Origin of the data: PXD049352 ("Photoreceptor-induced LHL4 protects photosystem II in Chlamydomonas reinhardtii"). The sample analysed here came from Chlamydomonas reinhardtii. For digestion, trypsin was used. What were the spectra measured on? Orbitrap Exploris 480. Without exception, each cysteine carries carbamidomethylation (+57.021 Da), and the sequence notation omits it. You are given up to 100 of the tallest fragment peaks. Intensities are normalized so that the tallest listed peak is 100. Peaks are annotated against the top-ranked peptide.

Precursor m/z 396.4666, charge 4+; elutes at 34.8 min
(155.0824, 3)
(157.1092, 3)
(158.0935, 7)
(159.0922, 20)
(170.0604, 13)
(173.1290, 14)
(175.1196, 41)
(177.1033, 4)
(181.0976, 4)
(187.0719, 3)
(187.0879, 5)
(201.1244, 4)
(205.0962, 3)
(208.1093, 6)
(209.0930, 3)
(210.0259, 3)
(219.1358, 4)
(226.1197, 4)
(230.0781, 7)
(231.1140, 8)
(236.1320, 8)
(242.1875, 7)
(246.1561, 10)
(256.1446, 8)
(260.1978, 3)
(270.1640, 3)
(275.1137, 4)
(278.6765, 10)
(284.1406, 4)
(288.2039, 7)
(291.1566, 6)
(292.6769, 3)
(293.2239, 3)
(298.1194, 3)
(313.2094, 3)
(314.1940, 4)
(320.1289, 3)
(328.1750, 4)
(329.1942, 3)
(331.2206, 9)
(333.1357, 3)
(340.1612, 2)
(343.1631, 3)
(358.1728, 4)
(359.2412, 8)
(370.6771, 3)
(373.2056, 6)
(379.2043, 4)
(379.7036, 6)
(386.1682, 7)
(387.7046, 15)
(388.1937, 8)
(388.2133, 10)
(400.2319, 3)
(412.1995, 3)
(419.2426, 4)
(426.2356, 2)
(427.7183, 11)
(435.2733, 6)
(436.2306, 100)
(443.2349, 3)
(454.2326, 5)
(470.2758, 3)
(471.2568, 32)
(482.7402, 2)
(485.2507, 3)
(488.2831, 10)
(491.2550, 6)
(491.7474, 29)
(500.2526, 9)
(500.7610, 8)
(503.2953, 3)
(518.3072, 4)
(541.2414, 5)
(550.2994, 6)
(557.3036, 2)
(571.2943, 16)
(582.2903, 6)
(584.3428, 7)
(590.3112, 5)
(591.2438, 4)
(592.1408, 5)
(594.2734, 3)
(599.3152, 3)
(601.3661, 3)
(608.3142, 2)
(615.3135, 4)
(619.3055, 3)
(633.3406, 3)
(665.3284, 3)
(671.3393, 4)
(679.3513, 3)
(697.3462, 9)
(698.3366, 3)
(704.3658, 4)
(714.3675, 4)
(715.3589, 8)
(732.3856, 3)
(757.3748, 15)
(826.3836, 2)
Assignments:
- y1, 175.1196
- y2, 331.2206
- y5++, 387.7046
- y6++, 436.2306
- y6+++, 291.1566
- y10++, 671.3393
- b2, 242.1875
- b4, 471.2568
- b4++, 236.1320
- b5, 584.3428
- b5++, 292.6769
- y1-H2O, 157.1092
- y1-NH3, 158.0935
- y2-H2O, 313.2094
- y2-NH3, 314.1940
- y3-NH3, 443.2349
- y4-NH3, 571.2943
- y5-NH3, 757.3748
- y6-NH3++, 427.7183
- y7-H2O++, 491.2550
- y7-NH3++, 491.7474
- b4-NH3, 454.2326
- internal QP, 226.1197
- internal ND, 230.0781
- internal PW-CO, 256.1446
- internal PW, 284.1406
- internal NDI, 343.1631
- internal KND, 358.1728
- internal QPW, 412.1995
- internal PWQE, 541.2414
- internal PWQER, 697.3462
- Imm-W, 159.0922
Peptide: LKNDIQPWQERR
Confidence: very strong
Next best: n/a
Mods: none | Elemental formula: C69H111N23O20 | Mass error: -0.2 ppm | Bond coverage: 7 of 11 | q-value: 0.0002 | Protein match: Photosystem II CP43 reaction center protein (psbC, P10898) | Taxon: Chlamydomonas reinhardtii | Measured neutral mass: 1581.837 Da